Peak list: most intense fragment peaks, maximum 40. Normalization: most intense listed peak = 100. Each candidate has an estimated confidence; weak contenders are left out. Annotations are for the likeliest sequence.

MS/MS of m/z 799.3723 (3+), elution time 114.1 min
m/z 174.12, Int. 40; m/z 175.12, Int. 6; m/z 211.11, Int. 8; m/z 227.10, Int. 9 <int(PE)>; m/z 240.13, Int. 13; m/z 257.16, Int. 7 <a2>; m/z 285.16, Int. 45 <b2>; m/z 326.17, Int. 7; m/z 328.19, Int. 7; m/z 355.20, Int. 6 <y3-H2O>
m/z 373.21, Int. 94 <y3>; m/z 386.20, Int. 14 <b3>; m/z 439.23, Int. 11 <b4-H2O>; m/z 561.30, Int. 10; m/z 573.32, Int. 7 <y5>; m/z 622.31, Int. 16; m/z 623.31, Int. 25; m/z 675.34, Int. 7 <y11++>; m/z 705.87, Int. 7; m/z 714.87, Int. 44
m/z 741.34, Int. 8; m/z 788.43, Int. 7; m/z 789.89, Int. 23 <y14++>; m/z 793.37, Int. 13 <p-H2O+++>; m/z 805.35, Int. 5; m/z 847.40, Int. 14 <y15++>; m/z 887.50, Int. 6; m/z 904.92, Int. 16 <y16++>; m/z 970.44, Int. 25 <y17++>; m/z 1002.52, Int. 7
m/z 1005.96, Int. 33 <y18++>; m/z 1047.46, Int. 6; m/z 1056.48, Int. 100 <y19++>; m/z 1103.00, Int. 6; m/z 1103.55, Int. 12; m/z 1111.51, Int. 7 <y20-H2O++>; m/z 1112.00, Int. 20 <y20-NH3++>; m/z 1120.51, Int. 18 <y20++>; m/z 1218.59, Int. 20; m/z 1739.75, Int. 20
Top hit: [+57.0215]-VQTAMDDGATRQEAYESIPEK
Estimated probability: 80%
Alternatives: anything else (20%)

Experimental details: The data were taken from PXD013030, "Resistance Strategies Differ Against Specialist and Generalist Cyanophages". Experimental condition: organism: Synechococcus; treatment: cyanophage infection. The protease used was trypsin. MS/MS on Q Exactive, fragmentation by HCD.